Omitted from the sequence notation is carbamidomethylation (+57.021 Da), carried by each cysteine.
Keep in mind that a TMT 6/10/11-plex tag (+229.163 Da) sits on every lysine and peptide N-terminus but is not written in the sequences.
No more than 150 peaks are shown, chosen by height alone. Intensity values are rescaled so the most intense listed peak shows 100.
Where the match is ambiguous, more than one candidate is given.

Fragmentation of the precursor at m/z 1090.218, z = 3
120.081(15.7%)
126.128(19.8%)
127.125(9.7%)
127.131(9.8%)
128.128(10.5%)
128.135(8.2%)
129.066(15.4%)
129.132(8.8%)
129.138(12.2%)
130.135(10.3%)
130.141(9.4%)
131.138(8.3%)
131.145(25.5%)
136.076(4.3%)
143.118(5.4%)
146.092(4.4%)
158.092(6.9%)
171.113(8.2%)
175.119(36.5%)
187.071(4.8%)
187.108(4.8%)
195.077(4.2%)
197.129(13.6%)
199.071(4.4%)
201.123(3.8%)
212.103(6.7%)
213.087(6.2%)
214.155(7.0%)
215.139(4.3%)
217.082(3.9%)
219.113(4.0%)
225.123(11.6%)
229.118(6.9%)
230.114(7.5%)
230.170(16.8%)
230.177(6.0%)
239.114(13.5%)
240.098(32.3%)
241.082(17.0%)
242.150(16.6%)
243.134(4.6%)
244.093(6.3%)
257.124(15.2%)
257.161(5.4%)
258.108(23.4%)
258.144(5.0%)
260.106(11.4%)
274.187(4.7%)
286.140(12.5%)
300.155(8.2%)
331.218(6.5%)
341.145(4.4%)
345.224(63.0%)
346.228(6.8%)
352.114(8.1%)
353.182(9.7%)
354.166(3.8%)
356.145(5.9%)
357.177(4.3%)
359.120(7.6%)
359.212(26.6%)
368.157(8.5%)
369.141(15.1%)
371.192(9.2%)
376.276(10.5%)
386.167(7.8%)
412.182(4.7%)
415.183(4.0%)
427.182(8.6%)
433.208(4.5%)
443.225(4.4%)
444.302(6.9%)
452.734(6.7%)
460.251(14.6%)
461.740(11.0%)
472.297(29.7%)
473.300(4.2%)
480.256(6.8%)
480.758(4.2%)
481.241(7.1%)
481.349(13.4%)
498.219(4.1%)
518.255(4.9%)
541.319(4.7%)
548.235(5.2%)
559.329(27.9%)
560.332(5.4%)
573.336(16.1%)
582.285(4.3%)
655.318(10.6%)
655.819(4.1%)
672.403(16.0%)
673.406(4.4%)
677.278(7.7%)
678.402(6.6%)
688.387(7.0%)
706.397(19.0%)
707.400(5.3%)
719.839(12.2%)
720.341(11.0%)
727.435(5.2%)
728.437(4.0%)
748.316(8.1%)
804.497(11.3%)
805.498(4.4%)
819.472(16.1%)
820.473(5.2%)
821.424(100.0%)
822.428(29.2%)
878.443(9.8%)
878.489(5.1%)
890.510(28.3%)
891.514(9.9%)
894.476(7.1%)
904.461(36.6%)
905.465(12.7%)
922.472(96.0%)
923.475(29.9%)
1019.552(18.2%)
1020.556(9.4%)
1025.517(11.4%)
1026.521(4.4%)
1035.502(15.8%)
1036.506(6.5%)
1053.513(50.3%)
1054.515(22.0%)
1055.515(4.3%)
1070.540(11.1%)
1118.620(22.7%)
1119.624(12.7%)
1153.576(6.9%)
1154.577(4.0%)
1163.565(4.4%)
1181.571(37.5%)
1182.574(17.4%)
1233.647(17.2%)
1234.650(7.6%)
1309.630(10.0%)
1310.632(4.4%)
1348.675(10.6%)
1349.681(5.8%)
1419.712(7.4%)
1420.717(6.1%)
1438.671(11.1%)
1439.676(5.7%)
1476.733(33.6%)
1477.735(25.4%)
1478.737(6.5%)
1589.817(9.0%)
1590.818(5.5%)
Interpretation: EISFDTMQQELQIGADDVEAFVIDAVR - firm, 99%
Mods: only the fixed ones | Calculated mass: 3267.6172 Da | Matched intensity: 83% | Bonds covered: 25 of 26 | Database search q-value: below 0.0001 | Protein's organism: Homo sapiens | Residues the ladder does not order: L11-Q12
What each peak is:
imm(F): 120.08
tag reporter: 126.13
tag reporter: 127.13
tag reporter: 127.13
tag reporter: 128.13
tag reporter: 128.14
int GA: 129.07
tag reporter: 129.13
tag reporter: 129.14
tag reporter: 130.14
tag reporter: 130.14
tag reporter: 131.14
tag reporter: 131.15
int IG-CO: 143.12
y_1-NH3: 158.09
int IG: 171.11
y_1: 175.12
int AD: 187.07
int DT-H2O: 199.07
int IS: 201.12
int LQ-CO: 214.16
int EL-CO: 215.14
int DT: 217.08
int AF: 219.11
int EL-H2O: 225.12
int VE: 229.12
int QE-CO: 230.11
intact tag: 230.17
int QE-H2O: 240.10
int LQ: 242.15
int EL: 243.13
int GAD: 244.09
int QQ: 257.12
y_2-NH3: 257.16
int QE: 258.11
int MQ: 260.11
y_2: 274.19
int DAV: 286.14
int VEA: 300.16
a_1: 331.22
y_3: 345.22
y_3 13C: 346.23
int QEL-H2O: 353.18
int IGAD: 357.18
int GADD: 359.12
b_1: 359.21
int QQE-H2O: 368.16
int QEL: 371.19
int QQE: 386.17
int DVEA: 415.18
y_4-NH3: 443.23
a_2: 444.30
y_4: 460.25
b_2: 472.30
b_2 13C: 473.30
b_3-H2O: 541.32
b_3: 559.33
b_3 13C: 560.33
y_5: 573.34
y_6: 672.40
y_6 13C: 673.41
a_4: 678.40
b_4-H2O: 688.39
b_4: 706.40
b_4 13C: 707.40
y_7: 819.47
y_7 13C: 820.47
b_5: 821.42
b_5 13C: 822.43
y_8: 890.51
y_8 13C: 891.51
a_6: 894.48
b_6-H2O: 904.46
b_6-H2O 13C: 905.47
b_6: 922.47
b_6 13C: 923.48
y_9: 1019.55
y_9 13C: 1020.56
a_7: 1025.52
a_7 13C: 1026.52
b_7-H2O: 1035.50
b_7-H2O 13C: 1036.51
b_7: 1053.51
b_7 13C: 1054.52
b_7 13C2: 1055.52
y_10: 1118.62
y_10 13C: 1119.62
a_8: 1153.58
a_8 13C: 1154.58
b_8-H2O: 1163.57
b_8: 1181.57
b_8 13C: 1182.57
y_11: 1233.65
y_11 13C: 1234.65
b_9: 1309.63
b_9 13C: 1310.63
y_12: 1348.68
y_12 13C: 1349.68
y_13: 1419.71
y_13 13C: 1420.72
b_10: 1438.67
b_10 13C: 1439.68
y_14: 1476.73
y_14 13C: 1477.74
y_14 13C2: 1478.74
y_15: 1589.82
y_15 13C: 1590.82

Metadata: Sample organism: Homo sapiens. Sample details: run type: fraction series; material: cells; fraction: 3. Peptides were produced with trypsin as the protease. How were the spectra acquired? On Q Exactive HF, using HCD.